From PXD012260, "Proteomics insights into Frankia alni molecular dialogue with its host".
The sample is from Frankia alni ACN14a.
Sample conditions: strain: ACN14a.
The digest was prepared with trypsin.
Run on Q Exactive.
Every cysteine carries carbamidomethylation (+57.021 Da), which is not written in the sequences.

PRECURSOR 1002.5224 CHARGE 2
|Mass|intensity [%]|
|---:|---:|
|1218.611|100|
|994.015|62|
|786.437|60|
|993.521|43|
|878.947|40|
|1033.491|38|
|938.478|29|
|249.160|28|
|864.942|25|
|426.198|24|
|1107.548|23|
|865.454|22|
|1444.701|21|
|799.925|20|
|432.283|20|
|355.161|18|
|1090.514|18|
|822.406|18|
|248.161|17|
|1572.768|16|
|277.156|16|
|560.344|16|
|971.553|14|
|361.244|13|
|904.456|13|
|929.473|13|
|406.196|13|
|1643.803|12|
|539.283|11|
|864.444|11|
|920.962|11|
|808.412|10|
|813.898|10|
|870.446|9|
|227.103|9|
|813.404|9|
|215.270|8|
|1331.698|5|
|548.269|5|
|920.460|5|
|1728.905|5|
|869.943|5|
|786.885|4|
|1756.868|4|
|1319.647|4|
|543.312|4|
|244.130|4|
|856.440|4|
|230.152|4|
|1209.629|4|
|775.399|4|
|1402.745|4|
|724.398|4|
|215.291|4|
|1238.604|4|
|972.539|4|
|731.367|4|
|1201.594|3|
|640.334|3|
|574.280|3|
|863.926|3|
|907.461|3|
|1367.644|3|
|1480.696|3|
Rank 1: IYEAAAREEGKPEQAITK
Probability correct: 0.99
Modifications: none | Elemental formula: C87H142N24O30 | Monoisotopic mass: 2003.0324 Da | Error: -1.1 ppm | Matched intensity: 81% | From protein: Elongation factor Ts (tsf, Q0RDQ5) | Taxon: Frankia alni | Neutral mass: 2003.030 Da | Order taken from the database: I1-Y2, A6-R7, P12-E13
Peak assignments: 1218.61 (b11), 994.02 (p-NH3++), 786.44 (y7), 993.52 (p-H2O++), 878.95 (b16++), 1033.49 (b9), 249.16 (a2), 426.20 (int PEQA), 1444.70 (b13), 799.93 (y15++), 432.28 (y4), 355.16 (int PEQ), 1090.51 (b10), 822.41 (b15++), 248.16 (y2), 1572.77 (b14), 277.16 (b2), 560.34 (y5), 971.55 (y9), 361.24 (y3), 904.46 (b8), 929.47 (b17++), 406.20 (b3), 1643.80 (b15), 539.28 (int PEQAI), 864.44 (y16++), 920.96 (b17-NH3++), 813.90 (b15-NH3++), 870.45 (b16-NH3++), 227.10 (int PE), 813.40 (b15-H2O++), 548.27 (b5), 920.46 (b17-H2O++), 869.94 (b16-H2O++), 786.89 (b14++), 1756.87 (b16), 543.31 (y5-NH3), 230.15 (y2-H2O), 775.40 (b7), 1201.59 (b11-NH3), 640.33 (int PEQAIT)